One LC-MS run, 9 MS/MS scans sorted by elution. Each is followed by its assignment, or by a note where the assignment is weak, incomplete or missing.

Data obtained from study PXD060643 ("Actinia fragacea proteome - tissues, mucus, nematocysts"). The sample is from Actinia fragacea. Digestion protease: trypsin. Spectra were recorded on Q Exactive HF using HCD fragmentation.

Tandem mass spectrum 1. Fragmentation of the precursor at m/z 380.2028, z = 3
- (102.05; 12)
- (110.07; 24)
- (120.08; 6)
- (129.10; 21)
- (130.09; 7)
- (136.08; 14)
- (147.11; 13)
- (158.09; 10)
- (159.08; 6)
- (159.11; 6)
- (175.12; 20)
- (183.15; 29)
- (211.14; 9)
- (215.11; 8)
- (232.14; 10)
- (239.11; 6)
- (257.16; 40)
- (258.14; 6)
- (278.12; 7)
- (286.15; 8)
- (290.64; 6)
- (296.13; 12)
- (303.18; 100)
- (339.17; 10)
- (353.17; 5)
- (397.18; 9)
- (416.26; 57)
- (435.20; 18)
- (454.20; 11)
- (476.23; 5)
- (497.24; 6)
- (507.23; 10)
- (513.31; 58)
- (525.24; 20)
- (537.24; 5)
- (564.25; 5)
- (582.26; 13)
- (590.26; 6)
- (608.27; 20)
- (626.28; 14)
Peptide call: ASHTGATPIAGR (prob. 0.99)
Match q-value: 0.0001; Order taken from the database: A1-S2
Ion assignments:
- (102.05; 12) n/a
- (110.07; 24) H immonium
- (120.08; 6) n/a
- (129.10; 21) n/a
- (130.09; 7) n/a
- (136.08; 14) n/a
- (147.11; 13) n/a
- (158.09; 10) y1-NH3
- (159.08; 6) b2
- (159.11; 6) n/a
- (175.12; 20) y1
- (183.15; 29) PI-CO internal
- (211.14; 9) PI internal
- (215.11; 8) y2-NH3
- (232.14; 10) y2
- (239.11; 6) HT internal
- (257.16; 40) y5 2+
- (258.14; 6) n/a
- (278.12; 7) b3-H2O
- (286.15; 8) y3-NH3
- (290.64; 6) n/a
- (296.13; 12) b3
- (303.18; 100) y3
- (339.17; 10) n/a
- (353.17; 5) b8-H2O 2+
- (397.18; 9) b4
- (416.26; 57) y4
- (435.20; 18) n/a
- (454.20; 11) b5
- (476.23; 5) n/a
- (497.24; 6) a6
- (507.23; 10) b6-H2O
- (513.31; 58) y5
- (525.24; 20) b6
- (537.24; 5) n/a
- (564.25; 5) n/a
- (582.26; 13) n/a
- (590.26; 6) n/a
- (608.27; 20) b7-H2O
- (626.28; 14) b7

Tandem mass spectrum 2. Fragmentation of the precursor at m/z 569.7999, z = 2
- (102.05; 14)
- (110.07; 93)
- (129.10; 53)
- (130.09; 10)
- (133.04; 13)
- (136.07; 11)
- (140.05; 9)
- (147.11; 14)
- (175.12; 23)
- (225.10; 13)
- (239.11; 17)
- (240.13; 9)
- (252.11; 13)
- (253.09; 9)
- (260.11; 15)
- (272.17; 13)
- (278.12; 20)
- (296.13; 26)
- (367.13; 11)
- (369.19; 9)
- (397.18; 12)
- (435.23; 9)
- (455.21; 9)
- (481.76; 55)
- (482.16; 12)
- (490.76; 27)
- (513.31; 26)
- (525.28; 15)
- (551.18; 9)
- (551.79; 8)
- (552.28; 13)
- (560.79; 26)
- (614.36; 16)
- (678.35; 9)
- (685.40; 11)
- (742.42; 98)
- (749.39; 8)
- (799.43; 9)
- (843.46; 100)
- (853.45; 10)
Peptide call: ASHTGATPIAGR (prob. 0.99)
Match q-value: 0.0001; Order taken from the database: A1-S2, P8-G11
Ion assignments:
- (102.05; 14) n/a
- (110.07; 93) H immonium
- (129.10; 53) n/a
- (130.09; 10) n/a
- (133.04; 13) n/a
- (136.07; 11) n/a
- (140.05; 9) n/a
- (147.11; 14) n/a
- (175.12; 23) y1
- (225.10; 13) SH internal
- (239.11; 17) HT internal
- (240.13; 9) n/a
- (252.11; 13) n/a
- (253.09; 9) n/a
- (260.11; 15) n/a
- (272.17; 13) n/a
- (278.12; 20) b3-H2O
- (296.13; 26) b3
- (367.13; 11) n/a
- (369.19; 9) a4
- (397.18; 12) b4
- (435.23; 9) n/a
- (455.21; 9) n/a
- (481.76; 55) y10-H2O 2+
- (482.16; 12) n/a
- (490.76; 27) y10 2+
- (513.31; 26) y5
- (525.28; 15) y11-H2O 2+
- (551.18; 9) n/a
- (551.79; 8) n/a
- (552.28; 13) n/a
- (560.79; 26) precursor-H2O 2+
- (614.36; 16) y6
- (678.35; 9) n/a
- (685.40; 11) y7
- (742.42; 98) y8
- (749.39; 8) n/a
- (799.43; 9) n/a
- (843.46; 100) y9
- (853.45; 10) n/a

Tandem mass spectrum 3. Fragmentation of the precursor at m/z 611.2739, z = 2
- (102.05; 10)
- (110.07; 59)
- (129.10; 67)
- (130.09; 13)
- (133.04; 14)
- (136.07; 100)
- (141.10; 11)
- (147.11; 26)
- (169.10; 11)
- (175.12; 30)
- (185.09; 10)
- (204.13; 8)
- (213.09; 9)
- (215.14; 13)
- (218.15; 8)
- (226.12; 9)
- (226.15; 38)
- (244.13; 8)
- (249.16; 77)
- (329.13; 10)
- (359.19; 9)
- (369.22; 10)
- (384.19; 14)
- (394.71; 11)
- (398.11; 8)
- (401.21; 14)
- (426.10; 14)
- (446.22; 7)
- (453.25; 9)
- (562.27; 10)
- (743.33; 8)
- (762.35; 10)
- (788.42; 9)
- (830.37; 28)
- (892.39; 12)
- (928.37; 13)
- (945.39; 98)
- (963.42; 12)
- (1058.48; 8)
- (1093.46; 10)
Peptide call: YIDSNNNPER (prob. 0.99)
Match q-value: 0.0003; Order taken from the database: P8-E9
Ion assignments:
- (102.05; 10) E immonium
- (110.07; 59) n/a
- (129.10; 67) n/a
- (130.09; 13) n/a
- (133.04; 14) n/a
- (136.07; 100) Y immonium
- (141.10; 11) n/a
- (147.11; 26) n/a
- (169.10; 11) n/a
- (175.12; 30) y1
- (185.09; 10) n/a
- (204.13; 8) n/a
- (213.09; 9) n/a
- (215.14; 13) n/a
- (218.15; 8) n/a
- (226.12; 9) n/a
- (226.15; 38) n/a
- (244.13; 8) n/a
- (249.16; 77) a2
- (329.13; 10) n/a
- (359.19; 9) n/a
- (369.22; 10) n/a
- (384.19; 14) y3-NH3
- (394.71; 11) n/a
- (398.11; 8) n/a
- (401.21; 14) y3
- (426.10; 14) n/a
- (446.22; 7) n/a
- (453.25; 9) n/a
- (562.27; 10) n/a
- (743.33; 8) y6
- (762.35; 10) n/a
- (788.42; 9) n/a
- (830.37; 28) y7
- (892.39; 12) n/a
- (928.37; 13) y8-NH3
- (945.39; 98) y8
- (963.42; 12) n/a
- (1058.48; 8) y9
- (1093.46; 10) n/a

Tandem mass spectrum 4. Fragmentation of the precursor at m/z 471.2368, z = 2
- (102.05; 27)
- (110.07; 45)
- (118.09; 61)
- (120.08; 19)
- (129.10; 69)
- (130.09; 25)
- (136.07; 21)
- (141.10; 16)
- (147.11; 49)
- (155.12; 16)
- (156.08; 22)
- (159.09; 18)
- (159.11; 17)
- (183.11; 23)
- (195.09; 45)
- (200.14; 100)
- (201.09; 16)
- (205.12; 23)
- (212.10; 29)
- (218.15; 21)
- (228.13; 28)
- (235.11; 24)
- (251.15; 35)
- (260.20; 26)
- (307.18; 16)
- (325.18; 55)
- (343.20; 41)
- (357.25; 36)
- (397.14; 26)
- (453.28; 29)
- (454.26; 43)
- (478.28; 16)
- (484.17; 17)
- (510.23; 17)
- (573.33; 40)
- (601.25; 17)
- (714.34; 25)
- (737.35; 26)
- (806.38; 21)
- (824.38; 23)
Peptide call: NIIHGSDSV (prob. 0.99)
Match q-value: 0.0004; Order taken from the database: N1-I2, G5-D7
Ion assignments:
- (102.05; 27) n/a
- (110.07; 45) H immonium
- (118.09; 61) y1
- (120.08; 19) n/a
- (129.10; 69) n/a
- (130.09; 25) n/a
- (136.07; 21) n/a
- (141.10; 16) n/a
- (147.11; 49) n/a
- (155.12; 16) n/a
- (156.08; 22) n/a
- (159.09; 18) n/a
- (159.11; 17) n/a
- (183.11; 23) n/a
- (195.09; 45) n/a
- (200.14; 100) a2
- (201.09; 16) n/a
- (205.12; 23) y2
- (212.10; 29) n/a
- (218.15; 21) n/a
- (228.13; 28) b2
- (235.11; 24) n/a
- (251.15; 35) n/a
- (260.20; 26) n/a
- (307.18; 16) n/a
- (325.18; 55) n/a
- (343.20; 41) n/a
- (357.25; 36) n/a
- (397.14; 26) HGSD internal
- (453.28; 29) n/a
- (454.26; 43) n/a
- (478.28; 16) b4
- (484.17; 17) n/a
- (510.23; 17) n/a
- (573.33; 40) n/a
- (601.25; 17) y6
- (714.34; 25) y7
- (737.35; 26) b7
- (806.38; 21) b8-H2O
- (824.38; 23) b8

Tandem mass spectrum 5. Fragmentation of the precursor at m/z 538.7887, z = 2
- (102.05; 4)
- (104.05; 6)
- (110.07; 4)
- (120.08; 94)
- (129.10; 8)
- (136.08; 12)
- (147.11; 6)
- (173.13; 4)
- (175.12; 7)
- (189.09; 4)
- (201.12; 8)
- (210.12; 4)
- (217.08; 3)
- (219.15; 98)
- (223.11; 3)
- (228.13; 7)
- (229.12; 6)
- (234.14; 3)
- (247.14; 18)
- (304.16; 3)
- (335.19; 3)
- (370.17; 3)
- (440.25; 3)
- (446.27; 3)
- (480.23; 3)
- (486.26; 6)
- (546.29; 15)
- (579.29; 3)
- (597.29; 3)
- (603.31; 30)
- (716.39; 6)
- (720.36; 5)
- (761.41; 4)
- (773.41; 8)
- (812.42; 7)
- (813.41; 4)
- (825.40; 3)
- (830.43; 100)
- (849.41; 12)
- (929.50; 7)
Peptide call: FVGGLGPNTSK (prob. 0.99)
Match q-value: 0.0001; Order taken from the database: P7-N8
Ion assignments:
- (102.05; 4) n/a
- (104.05; 6) n/a
- (110.07; 4) n/a
- (120.08; 94) F immonium
- (129.10; 8) y1-H2O
- (136.08; 12) n/a
- (147.11; 6) y1
- (173.13; 4) n/a
- (175.12; 7) n/a
- (189.09; 4) TS internal
- (201.12; 8) n/a
- (210.12; 4) n/a
- (217.08; 3) n/a
- (219.15; 98) a2
- (223.11; 3) n/a
- (228.13; 7) GGL internal
- (229.12; 6) n/a
- (234.14; 3) y2
- (247.14; 18) b2
- (304.16; 3) b3
- (335.19; 3) y3
- (370.17; 3) GPNT internal
- (440.25; 3) n/a
- (446.27; 3) n/a
- (480.23; 3) n/a
- (486.26; 6) n/a
- (546.29; 15) y5
- (579.29; 3) n/a
- (597.29; 3) n/a
- (603.31; 30) y6
- (716.39; 6) y7
- (720.36; 5) n/a
- (761.41; 4) n/a
- (773.41; 8) y8
- (812.42; 7) y9-H2O
- (813.41; 4) y9-NH3
- (825.40; 3) n/a
- (830.43; 100) y9
- (849.41; 12) n/a
- (929.50; 7) y10

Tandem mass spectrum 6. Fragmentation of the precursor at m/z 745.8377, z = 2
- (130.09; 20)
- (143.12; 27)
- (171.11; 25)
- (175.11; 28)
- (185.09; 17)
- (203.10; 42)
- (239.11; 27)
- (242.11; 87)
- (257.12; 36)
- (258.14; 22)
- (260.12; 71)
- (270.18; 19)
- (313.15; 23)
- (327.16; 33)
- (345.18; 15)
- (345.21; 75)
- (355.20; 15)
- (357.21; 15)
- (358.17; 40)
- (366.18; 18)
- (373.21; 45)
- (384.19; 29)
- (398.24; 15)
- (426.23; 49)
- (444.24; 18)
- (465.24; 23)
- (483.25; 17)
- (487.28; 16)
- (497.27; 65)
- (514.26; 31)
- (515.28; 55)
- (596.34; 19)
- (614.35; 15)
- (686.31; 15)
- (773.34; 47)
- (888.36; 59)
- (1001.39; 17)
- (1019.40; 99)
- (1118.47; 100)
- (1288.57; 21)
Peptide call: TTGIVMDSGDGVTHT (prob. 0.99)
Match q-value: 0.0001; Order taken from the database: G9-D10, G11-V12, H14-T15
Ion assignments:
- (130.09; 20) n/a
- (143.12; 27) GI-CO internal
- (171.11; 25) GI internal
- (175.11; 28) a2
- (185.09; 17) b2-H2O
- (203.10; 42) b2
- (239.11; 27) y2-H2O
- (242.11; 87) b3-H2O
- (257.12; 36) y2
- (258.14; 22) GVT internal
- (260.12; 71) b3
- (270.18; 19) GIV internal
- (313.15; 23) n/a
- (327.16; 33) n/a
- (345.18; 15) n/a
- (345.21; 75) a4
- (355.20; 15) b4-H2O
- (357.21; 15) n/a
- (358.17; 40) y3
- (366.18; 18) n/a
- (373.21; 45) b4
- (384.19; 29) n/a
- (398.24; 15) n/a
- (426.23; 49) n/a
- (444.24; 18) n/a
- (465.24; 23) n/a
- (483.25; 17) n/a
- (487.28; 16) n/a
- (497.27; 65) n/a
- (514.26; 31) y5
- (515.28; 55) n/a
- (596.34; 19) n/a
- (614.35; 15) n/a
- (686.31; 15) y7
- (773.34; 47) y8
- (888.36; 59) y9
- (1001.39; 17) y10-H2O
- (1019.40; 99) y10
- (1118.47; 100) y11
- (1288.57; 21) y13

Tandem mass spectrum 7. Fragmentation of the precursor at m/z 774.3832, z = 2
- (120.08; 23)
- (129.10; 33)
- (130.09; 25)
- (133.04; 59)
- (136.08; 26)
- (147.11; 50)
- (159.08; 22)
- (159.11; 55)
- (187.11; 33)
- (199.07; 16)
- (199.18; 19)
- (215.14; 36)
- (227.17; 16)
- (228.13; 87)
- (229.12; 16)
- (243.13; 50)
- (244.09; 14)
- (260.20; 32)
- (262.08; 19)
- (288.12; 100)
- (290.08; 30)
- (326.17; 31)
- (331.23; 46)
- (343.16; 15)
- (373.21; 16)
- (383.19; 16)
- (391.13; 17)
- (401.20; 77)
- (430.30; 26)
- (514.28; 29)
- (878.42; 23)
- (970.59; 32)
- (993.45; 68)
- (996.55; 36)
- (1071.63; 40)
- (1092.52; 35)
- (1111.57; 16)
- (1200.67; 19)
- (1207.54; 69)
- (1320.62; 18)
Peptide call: GGLLDVDC(+57.02)TEDIIK (prob. 0.99)
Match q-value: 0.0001; Order taken from the database: G1-L3, C8-I12
Ion assignments:
- (120.08; 23) n/a
- (129.10; 33) y1-H2O
- (130.09; 25) y1-NH3
- (133.04; 59) C(cam) immonium
- (136.08; 26) n/a
- (147.11; 50) y1
- (159.08; 22) n/a
- (159.11; 55) n/a
- (187.11; 33) n/a
- (199.07; 16) n/a
- (199.18; 19) n/a
- (215.14; 36) n/a
- (227.17; 16) n/a
- (228.13; 87) b3
- (229.12; 16) n/a
- (243.13; 50) n/a
- (244.09; 14) n/a
- (260.20; 32) y2
- (262.08; 19) n/a
- (288.12; 100) n/a
- (290.08; 30) n/a
- (326.17; 31) n/a
- (331.23; 46) n/a
- (343.16; 15) n/a
- (373.21; 16) n/a
- (383.19; 16) n/a
- (391.13; 17) C(+57.02)TE internal
- (401.20; 77) n/a
- (430.30; 26) n/a
- (514.28; 29) n/a
- (878.42; 23) y7
- (970.59; 32) n/a
- (993.45; 68) y8
- (996.55; 36) n/a
- (1071.63; 40) n/a
- (1092.52; 35) y9
- (1111.57; 16) n/a
- (1200.67; 19) n/a
- (1207.54; 69) y10
- (1320.62; 18) y11

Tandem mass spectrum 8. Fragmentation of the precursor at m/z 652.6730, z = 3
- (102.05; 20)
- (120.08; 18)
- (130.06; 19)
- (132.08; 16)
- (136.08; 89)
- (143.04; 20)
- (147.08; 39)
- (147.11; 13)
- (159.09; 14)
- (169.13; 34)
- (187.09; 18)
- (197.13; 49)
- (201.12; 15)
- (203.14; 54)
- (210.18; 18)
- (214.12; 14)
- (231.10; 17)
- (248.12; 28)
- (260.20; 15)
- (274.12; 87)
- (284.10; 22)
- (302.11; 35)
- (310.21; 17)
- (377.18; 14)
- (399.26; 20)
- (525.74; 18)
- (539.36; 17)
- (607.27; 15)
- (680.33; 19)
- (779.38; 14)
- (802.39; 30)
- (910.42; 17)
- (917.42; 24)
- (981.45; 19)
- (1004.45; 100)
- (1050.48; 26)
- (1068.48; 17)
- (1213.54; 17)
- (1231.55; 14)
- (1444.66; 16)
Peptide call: IDHQSVTEASYVNIPVIA (prob. 0.90)
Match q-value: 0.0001; Order taken from the database: I1-V6, T7-E8, V12-N13, P15-V16, I17-A18
Ion assignments:
- (102.05; 20) E immonium
- (120.08; 18) n/a
- (130.06; 19) n/a
- (132.08; 16) n/a
- (136.08; 89) Y immonium
- (143.04; 20) n/a
- (147.08; 39) n/a
- (147.11; 13) n/a
- (159.09; 14) n/a
- (169.13; 34) n/a
- (187.09; 18) n/a
- (197.13; 49) n/a
- (201.12; 15) a2
- (203.14; 54) y2
- (210.18; 18) n/a
- (214.12; 14) n/a
- (231.10; 17) n/a
- (248.12; 28) n/a
- (260.20; 15) n/a
- (274.12; 87) n/a
- (284.10; 22) n/a
- (302.11; 35) n/a
- (310.21; 17) IPV internal
- (377.18; 14) YVN internal
- (399.26; 20) y4
- (525.74; 18) b10-H2O 2+
- (539.36; 17) n/a
- (607.27; 15) b11-H2O 2+
- (680.33; 19) b6
- (779.38; 14) b14 2+
- (802.39; 30) n/a
- (910.42; 17) b8
- (917.42; 24) n/a
- (981.45; 19) b9
- (1004.45; 100) n/a
- (1050.48; 26) b10-H2O
- (1068.48; 17) b10
- (1213.54; 17) b11-H2O
- (1231.55; 14) b11
- (1444.66; 16) b13

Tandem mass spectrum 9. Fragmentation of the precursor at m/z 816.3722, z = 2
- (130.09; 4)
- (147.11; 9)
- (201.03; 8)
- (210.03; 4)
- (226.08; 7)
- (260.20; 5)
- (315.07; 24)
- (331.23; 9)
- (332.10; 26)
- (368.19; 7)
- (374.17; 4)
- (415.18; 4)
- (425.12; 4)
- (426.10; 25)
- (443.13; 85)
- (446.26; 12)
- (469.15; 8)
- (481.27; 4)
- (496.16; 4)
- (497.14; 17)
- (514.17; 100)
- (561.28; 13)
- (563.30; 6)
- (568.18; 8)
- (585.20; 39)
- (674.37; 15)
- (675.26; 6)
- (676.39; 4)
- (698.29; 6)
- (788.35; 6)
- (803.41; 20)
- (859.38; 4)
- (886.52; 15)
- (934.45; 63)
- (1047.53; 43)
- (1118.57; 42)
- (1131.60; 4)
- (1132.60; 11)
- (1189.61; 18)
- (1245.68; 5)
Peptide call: C(+39.99)GNQAAIMELDDALK (prob. 0.75)
Ion assignments:
- (130.09; 4) y1-NH3
- (147.11; 9) y1
- (201.03; 8) b2
- (210.03; 4) n/a
- (226.08; 7) n/a
- (260.20; 5) y2
- (315.07; 24) b3
- (331.23; 9) y3
- (332.10; 26) n/a
- (368.19; 7) n/a
- (374.17; 4) IME internal
- (415.18; 4) LDDA internal
- (425.12; 4) b4-H2O
- (426.10; 25) b4-NH3
- (443.13; 85) b4
- (446.26; 12) y4
- (469.15; 8) n/a
- (481.27; 4) n/a
- (496.16; 4) b5-H2O
- (497.14; 17) b5-NH3
- (514.17; 100) b5
- (561.28; 13) y5
- (563.30; 6) n/a
- (568.18; 8) b6-NH3
- (585.20; 39) b6
- (674.37; 15) y6
- (675.26; 6) n/a
- (676.39; 4) n/a
- (698.29; 6) b7
- (788.35; 6) n/a
- (803.41; 20) y7
- (859.38; 4) n/a
- (886.52; 15) n/a
- (934.45; 63) y8
- (1047.53; 43) y9
- (1118.57; 42) y10
- (1131.60; 4) n/a
- (1132.60; 11) n/a
- (1189.61; 18) y11
- (1245.68; 5) n/a